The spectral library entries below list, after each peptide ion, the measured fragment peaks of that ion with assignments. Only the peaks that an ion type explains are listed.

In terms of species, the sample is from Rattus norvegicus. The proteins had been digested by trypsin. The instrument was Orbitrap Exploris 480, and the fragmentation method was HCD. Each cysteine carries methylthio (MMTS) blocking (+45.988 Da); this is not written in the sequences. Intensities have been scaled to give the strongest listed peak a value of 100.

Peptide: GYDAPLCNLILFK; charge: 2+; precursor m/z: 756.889
120.081 (37.6) = imm(F)
129.102 (11.6) = y1-H2O
130.086 (6.3) = y1-NH3
136.076 (40.0) = imm(Y)
147.113 (19.7) = y1
169.098 (5.9) = int. AP
183.149 (12.5) = int. PL-CO
193.097 (71.6) = a2
211.144 (8.6) = int. PL
221.092 (38.7) = b2
233.165 (8.8) = int. LF-CO
261.159 (7.2) = int. LF
279.099 (5.7) = int. YD
294.181 (11.6) = y2
336.119 (100.0) = b3
379.159 (8.4) = a4
407.160 (8.5) = b4
407.266 (14.1) = y3
490.216 (5.8) = int. LCNL
520.348 (8.5) = y4
553.809 (35.4) = y9^2
587.267 (20.7) = int. PLCNL
700.350 (16.4) = int. PLCNLI
747.478 (6.6) = y6
896.474 (24.9) = y7
1009.565 (15.6) = y8
1106.611 (88.4) = y9
1177.644 (10.6) = y10
1292.682 (13.7) = y11
P(correct): 0.99